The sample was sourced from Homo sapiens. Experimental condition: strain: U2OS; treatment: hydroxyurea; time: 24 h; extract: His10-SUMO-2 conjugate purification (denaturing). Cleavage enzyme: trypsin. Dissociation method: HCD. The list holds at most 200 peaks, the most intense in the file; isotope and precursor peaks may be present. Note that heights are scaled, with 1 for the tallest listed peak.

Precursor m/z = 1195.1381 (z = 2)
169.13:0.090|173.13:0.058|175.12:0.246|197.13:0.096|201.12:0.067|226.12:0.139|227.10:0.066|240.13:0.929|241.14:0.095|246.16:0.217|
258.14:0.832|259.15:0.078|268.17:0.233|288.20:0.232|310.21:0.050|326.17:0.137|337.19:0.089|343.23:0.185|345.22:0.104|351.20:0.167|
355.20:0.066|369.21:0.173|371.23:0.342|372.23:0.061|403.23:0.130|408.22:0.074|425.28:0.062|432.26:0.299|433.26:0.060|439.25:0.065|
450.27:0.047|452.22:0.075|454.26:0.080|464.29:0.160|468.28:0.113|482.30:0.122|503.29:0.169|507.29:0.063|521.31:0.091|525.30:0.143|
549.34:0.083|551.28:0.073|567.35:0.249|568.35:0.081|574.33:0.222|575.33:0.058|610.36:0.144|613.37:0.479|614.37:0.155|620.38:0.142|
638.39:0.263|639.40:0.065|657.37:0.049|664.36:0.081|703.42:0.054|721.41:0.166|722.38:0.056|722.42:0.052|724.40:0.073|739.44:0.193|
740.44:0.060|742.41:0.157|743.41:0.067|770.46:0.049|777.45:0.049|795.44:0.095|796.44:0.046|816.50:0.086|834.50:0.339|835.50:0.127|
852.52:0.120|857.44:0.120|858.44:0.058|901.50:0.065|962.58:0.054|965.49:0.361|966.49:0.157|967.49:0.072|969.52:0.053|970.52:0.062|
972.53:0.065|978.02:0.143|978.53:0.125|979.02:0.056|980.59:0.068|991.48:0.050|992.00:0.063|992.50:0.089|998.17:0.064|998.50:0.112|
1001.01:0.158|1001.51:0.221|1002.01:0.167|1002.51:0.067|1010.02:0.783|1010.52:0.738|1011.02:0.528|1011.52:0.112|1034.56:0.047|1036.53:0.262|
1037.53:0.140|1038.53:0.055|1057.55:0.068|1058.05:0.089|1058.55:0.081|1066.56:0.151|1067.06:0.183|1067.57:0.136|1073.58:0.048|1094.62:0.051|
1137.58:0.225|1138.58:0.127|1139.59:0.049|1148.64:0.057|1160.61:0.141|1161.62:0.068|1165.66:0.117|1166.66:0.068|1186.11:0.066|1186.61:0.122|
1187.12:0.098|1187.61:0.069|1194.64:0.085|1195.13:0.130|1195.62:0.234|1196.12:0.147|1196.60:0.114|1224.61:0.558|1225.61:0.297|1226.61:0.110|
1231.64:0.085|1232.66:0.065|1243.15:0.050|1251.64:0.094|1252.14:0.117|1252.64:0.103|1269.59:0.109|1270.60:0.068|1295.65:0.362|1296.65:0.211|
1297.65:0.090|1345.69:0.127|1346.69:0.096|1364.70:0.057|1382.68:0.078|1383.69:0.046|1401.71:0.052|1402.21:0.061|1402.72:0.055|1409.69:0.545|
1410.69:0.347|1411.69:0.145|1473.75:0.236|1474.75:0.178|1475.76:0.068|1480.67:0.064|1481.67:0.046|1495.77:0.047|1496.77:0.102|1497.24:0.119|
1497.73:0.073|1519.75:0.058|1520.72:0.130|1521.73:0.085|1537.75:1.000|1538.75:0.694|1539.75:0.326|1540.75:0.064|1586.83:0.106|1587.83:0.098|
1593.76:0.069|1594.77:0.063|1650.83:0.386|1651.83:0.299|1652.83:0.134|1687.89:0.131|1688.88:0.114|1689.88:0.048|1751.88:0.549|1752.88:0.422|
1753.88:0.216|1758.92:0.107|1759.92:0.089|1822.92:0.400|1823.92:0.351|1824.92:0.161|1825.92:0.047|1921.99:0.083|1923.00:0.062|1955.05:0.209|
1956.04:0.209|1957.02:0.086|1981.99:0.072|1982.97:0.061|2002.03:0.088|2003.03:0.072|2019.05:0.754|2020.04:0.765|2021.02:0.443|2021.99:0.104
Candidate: GTVLPVATIQNASTAMLM[Oxidation]AASVAR (confidence 70%); GTVLPVATIQNASTAM[Oxidation]LMAASVAR (confidence 30%)
Too few site-determining ions to place the modification firmly.
Organism: Homo sapiens
Assignments (best match):
169.13 → internal PV-CO
173.13 → internal TV-CO
175.12 → y(1)
197.13 → internal PV
201.12 → internal TV
240.13 → b(3)-H2O
241.14 → b(3)-H2O M+1
246.16 → y(2)
258.14 → b(3)
259.15 → b(3) M+1
268.17 → internal PVA
310.21 → internal VLP
343.23 → a(4)
345.22 → y(3)
369.21 → internal PVAT
371.23 → b(4)
372.23 → b(4) M+1
432.26 → y(4)
433.26 → y(4) M+1
450.27 → b(5)-H2O
468.28 → b(5)
482.30 → internal PVATI
503.29 → y(5)
549.34 → b(6)-H2O
567.35 → b(6)
568.35 → b(6) M+1
574.33 → y(6)
575.33 → y(6) M+1
610.36 → internal PVATIQ
620.38 → b(7)-H2O
638.39 → b(7)
639.40 → b(7) M+1
657.37 → y(7)-CH4SO
739.44 → b(8)
740.44 → b(8) M+1
852.52 → b(9)
901.50 → y(9)-CH4SO
965.49 → y(9)
966.49 → y(9) M+1
967.49 → y(9) M+2
972.53 → y(10)-CH4SO
978.02 → y(20)-CH4SO^2
978.53 → y(20)-CH4SO^2 M+1
979.02 → y(20)-CH4SO^2 M+2
1001.01 → y(20)-H2O^2
1001.51 → y(20)-NH3^2
1002.01 → y(20)-NH3^2 M+1
1002.51 → y(20)-NH3^2 M+2
1010.02 → y(20)^2
1010.52 → y(20)^2 M+1
1011.02 → y(20)^2 M+2
1011.52 → y(20)^2 M+3
1034.56 → y(21)-CH4SO^2
1036.53 → y(10)
1037.53 → y(10) M+1
1038.53 → y(10) M+2
1057.55 → y(21)-H2O^2
1058.05 → y(21)-H2O^2 M+1
1058.55 → y(21)-H2O^2 M+2
1066.56 → y(21)^2
1067.06 → y(21)^2 M+1
1067.57 → y(21)^2 M+2
1073.58 → y(11)-CH4SO
1094.62 → b(11)
1137.58 → y(11)
1138.58 → y(11) M+1
1139.59 → y(11) M+2
1148.64 → b(12)-NH3
1160.61 → y(12)-CH4SO
1161.62 → y(12)-CH4SO M+1
1165.66 → b(12)
1166.66 → b(12) M+1
1186.61 → parent-NH3^2
1187.12 → parent-NH3^2 M+1
1187.61 → parent-NH3^2 M+2
1195.13 → parent^2
1195.62 → parent^2 M+1
1196.12 → parent^2 M+2
1224.61 → y(12)
1225.61 → y(12) M+1
1226.61 → y(12) M+2
1231.64 → y(13)-CH4SO
1232.66 → y(13)-CH4SO M+1
1295.65 → y(13)
1296.65 → y(13) M+1
1297.65 → y(13) M+2
1345.69 → y(14)-CH4SO
1346.69 → y(14)-CH4SO M+1
1409.69 → y(14)
1410.69 → y(14) M+1
1411.69 → y(14) M+2
1473.75 → y(15)-CH4SO
1474.75 → y(15)-CH4SO M+1
1475.76 → y(15)-CH4SO M+2
1520.72 → y(15)-NH3
1521.73 → y(15)-NH3 M+1
1537.75 → y(15)
1538.75 → y(15) M+1
1539.75 → y(15) M+2
1540.75 → y(15) M+3
1586.83 → y(16)-CH4SO
1587.83 → y(16)-CH4SO M+1
1650.83 → y(16)
1651.83 → y(16) M+1
1652.83 → y(16) M+2
1687.89 → y(17)-CH4SO
1688.88 → y(17)-CH4SO M+1
1689.88 → y(17)-CH4SO M+2
1751.88 → y(17)
1752.88 → y(17) M+1
1753.88 → y(17) M+2
1758.92 → y(18)-CH4SO
1759.92 → y(18)-CH4SO M+1
1822.92 → y(18)
1823.92 → y(18) M+1
1824.92 → y(18) M+2
1825.92 → y(18) M+3
1921.99 → y(19)
1923.00 → y(19) M+1
1955.05 → y(20)-CH4SO
2019.05 → y(20)